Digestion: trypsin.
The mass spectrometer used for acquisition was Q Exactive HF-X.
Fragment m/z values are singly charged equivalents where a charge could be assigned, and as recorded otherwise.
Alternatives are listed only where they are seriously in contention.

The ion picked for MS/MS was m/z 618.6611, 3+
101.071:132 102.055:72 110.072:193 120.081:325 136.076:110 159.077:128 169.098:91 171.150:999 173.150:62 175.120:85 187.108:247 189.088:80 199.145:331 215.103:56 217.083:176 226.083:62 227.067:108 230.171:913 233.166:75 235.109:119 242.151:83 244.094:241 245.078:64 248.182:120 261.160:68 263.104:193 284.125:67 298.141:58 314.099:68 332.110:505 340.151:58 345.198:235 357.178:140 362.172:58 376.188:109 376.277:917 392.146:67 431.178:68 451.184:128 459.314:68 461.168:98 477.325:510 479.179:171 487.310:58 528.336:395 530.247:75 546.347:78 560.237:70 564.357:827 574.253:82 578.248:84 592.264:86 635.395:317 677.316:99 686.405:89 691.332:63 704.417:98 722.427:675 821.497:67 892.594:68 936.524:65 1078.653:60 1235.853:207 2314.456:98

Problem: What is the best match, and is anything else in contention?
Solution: VVSEDFLQDVSASTK(tmt) [0.99]

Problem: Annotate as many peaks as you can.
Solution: immonium Q = 101.071; immonium E = 102.055; immonium F = 120.081; internal SA = 159.077; internal VS-H2O = 169.098; a2 = 171.150; internal VS = 187.108; internal ST = 189.088; b2 = 199.145; internal DV = 215.103; internal SE = 217.083; internal ED-H2O = 227.067; whole tag = 230.171; internal FL-CO = 233.166; internal DF-CO = 235.109; internal LQ = 242.151; internal QD = 244.094; internal ED = 245.078; internal FL = 261.160; internal DF = 263.104; internal SED-H2O = 314.099; internal SED = 332.110; internal LQD = 357.178; internal DFL = 376.188; y1 = 376.277; internal EDF = 392.146; internal VSED = 431.178; y2-H2O = 459.314; y2 = 477.325; internal SEDF = 479.179; b5 = 530.247; y3-H2O = 546.347; y3 = 564.357; y4 = 635.395; b6 = 677.316; y5-H2O = 704.417; y5 = 722.427; y6 = 821.497; y7 = 936.524

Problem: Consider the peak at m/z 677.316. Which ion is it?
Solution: m/z 677.316 is assigned as b6, that is, the first 6 residues (VVSEDF), charge 1+.